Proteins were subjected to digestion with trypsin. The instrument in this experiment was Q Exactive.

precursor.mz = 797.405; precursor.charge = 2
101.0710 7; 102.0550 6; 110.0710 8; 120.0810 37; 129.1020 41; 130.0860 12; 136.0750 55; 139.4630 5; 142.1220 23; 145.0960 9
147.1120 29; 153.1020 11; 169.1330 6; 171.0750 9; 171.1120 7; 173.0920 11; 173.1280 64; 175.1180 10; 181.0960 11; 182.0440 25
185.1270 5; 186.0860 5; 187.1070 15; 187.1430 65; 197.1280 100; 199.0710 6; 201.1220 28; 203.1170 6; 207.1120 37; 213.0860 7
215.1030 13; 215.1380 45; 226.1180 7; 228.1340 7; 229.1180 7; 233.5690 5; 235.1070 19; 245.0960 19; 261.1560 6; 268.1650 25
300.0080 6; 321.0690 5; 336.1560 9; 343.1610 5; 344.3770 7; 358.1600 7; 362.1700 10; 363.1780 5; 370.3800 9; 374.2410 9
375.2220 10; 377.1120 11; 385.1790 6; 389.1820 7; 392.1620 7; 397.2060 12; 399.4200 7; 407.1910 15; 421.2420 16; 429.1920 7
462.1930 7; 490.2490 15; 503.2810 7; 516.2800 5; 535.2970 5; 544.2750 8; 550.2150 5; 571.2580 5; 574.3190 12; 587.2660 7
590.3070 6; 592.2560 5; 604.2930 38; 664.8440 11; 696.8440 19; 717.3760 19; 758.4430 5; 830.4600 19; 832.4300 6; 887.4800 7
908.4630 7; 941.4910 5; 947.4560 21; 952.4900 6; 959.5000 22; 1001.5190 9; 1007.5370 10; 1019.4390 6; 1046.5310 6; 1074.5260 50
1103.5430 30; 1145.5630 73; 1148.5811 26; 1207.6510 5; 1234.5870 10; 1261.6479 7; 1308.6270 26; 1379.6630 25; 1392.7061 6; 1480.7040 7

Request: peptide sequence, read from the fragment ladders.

With m/z 797.405 and charge 2+, the precursor has a neutral mass of 1592.795 Da.

y series (read from the C-terminus; start 19.018, water plus a proton):
y1 147.1120: +128.0942 = K
y3 375.2220: +228.1100 = tentatively D + L/I, or E + V, or M + P, order unknown
y4 490.2490: +115.0270 = D
y5 604.2930: +114.0440 = N
y6 717.3760: +113.0830 = L/I
y7 830.4600: +113.0840 = L/I
y8 959.5000: +129.0400 = E
y9 1074.5260: +115.0260 = D
y10 1145.5630: +71.0370 = A
y11 1308.6270: +163.0640 = Y
y12 1379.6630: +71.0360 = A
y13 1480.7040: +101.0410 = T
MH+ - last y ion: 113.10 = L/I

Result: LTAYADELLND[228.1100 Da]K, incomplete where a mass is shown. L is written for L/I.

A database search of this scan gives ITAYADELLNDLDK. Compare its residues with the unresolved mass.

228.1100 Da is LD, whose residues add up to 228.111.
Total: 1592.793 Da calculated, 1592.795 Da from the precursor.

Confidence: secure
Annotated peaks: 102.0550 immonium E, 129.1020 y1-18, 130.0860 y1-17, 136.0750 immonium Y, 145.0960 internal TA-28, 147.1120 y1, 173.0920 internal TA, 187.1430 a2, 197.1280 b2-18, 201.1220 internal DL-28, 207.1120 internal AY-28, 215.1380 b2, 228.1340 internal LN, 229.1180 internal DL, 235.1070 internal AY, 268.1650 b3-18, 336.1560 internal TAY, 343.1610 internal LND, 358.1600 internal DEL, 375.2220 y3, 407.1910 internal TAYA, 490.2490 y4, 587.2660 y5-17, 604.2930 y5, 717.3760 y6, 830.4600 y7, 941.4910 y8-18, 959.5000 y8, 1074.5260 y9, 1145.5630 y10, 1308.6270 y11, 1379.6630 y12, 1480.7040 y13
Probable second peptide in the scan: DVFMGVDELQVGMR [z=2] - 175.1180 y1, 215.1030 b2, 362.1700 b3, 363.1780 y3, 590.3070 y5, 832.4300 y7, 947.4560 y8, 1046.5310 y9, 1103.5430 y10, 1234.5870 y11